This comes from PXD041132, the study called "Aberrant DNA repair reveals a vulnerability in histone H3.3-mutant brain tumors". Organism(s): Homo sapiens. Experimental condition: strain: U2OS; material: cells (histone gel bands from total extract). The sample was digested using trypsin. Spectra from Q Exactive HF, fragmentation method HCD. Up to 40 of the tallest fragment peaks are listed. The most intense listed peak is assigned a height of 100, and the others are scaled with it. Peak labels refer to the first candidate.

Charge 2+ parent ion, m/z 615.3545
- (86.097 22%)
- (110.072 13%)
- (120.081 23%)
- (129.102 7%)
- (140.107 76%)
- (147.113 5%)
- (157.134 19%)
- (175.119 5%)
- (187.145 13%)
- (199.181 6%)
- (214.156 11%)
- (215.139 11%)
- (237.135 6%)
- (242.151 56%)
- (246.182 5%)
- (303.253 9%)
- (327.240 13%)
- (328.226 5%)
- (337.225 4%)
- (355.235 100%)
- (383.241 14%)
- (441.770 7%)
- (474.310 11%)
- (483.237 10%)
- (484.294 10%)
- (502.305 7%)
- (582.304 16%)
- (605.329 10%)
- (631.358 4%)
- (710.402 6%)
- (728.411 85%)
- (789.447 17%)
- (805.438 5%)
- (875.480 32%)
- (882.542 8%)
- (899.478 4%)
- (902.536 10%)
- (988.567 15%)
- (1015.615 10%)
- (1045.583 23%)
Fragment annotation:
  147.113 y1 +K
  246.182 y2 +V
  383.241 y3 +H
  484.294 y4 +T
  631.358 y5 +F
  728.411 y6 +P
  875.480 y7 +F
  988.567 y8 +L
  1045.583 y9 +G
  242.151 b2 +K(+56.03)G
  355.235 b3 +L
  502.305 b4 +F
  129.102 y1-H2O
  710.402 y6-H2O
  337.225 b3-H2O
  157.134 a1
  214.156 a2
  327.240 a3
  474.310 a4
  237.135 int. HV
  483.237 int. PFTH
  582.304 int. PFTHV
  86.097 immonium L/I
  110.072 immonium H
  120.081 immonium F
ID: K(+56.03)GLFPFTHVK - probable, 85%
Calculated monoisotopic mass: 1228.6968 Da
Precursor error: -1.9 ppm
Matched intensity: 73%
Cleavages seen: 9 of 9
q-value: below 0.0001
Protein match: Crk-like protein (CRKL, P46109)
Protein's organism: Homo sapiens